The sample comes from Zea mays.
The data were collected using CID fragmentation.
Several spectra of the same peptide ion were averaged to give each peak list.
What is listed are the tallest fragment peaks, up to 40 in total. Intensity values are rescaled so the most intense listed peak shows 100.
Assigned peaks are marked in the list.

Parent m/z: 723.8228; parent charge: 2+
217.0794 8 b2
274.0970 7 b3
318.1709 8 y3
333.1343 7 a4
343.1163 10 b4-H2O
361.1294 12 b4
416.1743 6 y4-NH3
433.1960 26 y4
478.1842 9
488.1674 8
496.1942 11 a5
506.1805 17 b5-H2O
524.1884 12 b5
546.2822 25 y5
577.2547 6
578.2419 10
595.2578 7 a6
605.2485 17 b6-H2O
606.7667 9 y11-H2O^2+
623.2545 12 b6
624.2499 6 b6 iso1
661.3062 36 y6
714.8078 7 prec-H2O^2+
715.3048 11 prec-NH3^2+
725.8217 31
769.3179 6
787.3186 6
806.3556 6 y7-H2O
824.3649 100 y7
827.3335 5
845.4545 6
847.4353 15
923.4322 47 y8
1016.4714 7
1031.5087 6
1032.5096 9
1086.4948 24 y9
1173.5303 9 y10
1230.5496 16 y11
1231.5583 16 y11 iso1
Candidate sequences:
- SEGSYVYDIN(deam)GNK: good
Formula: C62H91N15O25
Monoisotopic mass: 1445.6311 Da
Intensity explained: 79%
Order taken from the database: S1-E2, G11-K13